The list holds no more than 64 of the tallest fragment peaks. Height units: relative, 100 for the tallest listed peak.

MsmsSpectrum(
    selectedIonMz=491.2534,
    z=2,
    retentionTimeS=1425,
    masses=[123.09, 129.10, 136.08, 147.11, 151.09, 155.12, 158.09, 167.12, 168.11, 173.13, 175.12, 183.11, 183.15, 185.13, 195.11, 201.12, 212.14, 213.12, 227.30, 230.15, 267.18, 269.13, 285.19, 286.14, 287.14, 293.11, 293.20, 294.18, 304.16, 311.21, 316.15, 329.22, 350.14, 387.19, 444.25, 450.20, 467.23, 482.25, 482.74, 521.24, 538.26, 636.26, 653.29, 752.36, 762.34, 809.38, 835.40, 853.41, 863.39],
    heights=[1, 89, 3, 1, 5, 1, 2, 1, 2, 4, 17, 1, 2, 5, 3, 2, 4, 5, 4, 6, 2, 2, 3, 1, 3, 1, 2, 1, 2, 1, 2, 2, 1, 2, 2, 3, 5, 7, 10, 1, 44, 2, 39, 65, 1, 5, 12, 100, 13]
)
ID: KTVDAYER
Confidence: 0.99
PTMs: none | Chemical formula: C42H68N12O15 | Matched intensity: 71% | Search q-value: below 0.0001 | Stretches of unproven order: none
Assignments:
imm Y 136.08
y1-NH3 158.09
int(TV-CO) 173.13
y1 175.12
int(TV-H2O) 183.11
int(TV) 201.12
b2-H2O 212.14
b2-NH3 213.12
b2 230.15
int(VDA) 286.14
y2-NH3 287.14
int(YE) 293.11
y2 304.16
b3-H2O 311.21
int(TVD) 316.15
b3 329.22
int(DAY) 350.14
int(TVDA) 387.19
b4 444.25
y3-NH3 450.20
y3 467.23
parent-H2O++ 482.25
parent-NH3++ 482.74
y4-NH3 521.24
y4 538.26
y5-NH3 636.26
y5 653.29
y6 752.36
y7-H2O 835.40
y7 853.41

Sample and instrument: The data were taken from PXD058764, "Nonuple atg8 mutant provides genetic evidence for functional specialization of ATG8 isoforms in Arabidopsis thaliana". Biological source: Arabidopsis thaliana. The sample: strain: Col-0; material: seedlings, 7-day-old; extract: streptavidin pull-down of biotinylated proteins, on-bead trypsin digest. Digestion: trypsin. Spectra were recorded on Orbitrap Exploris 480 using HCD fragmentation.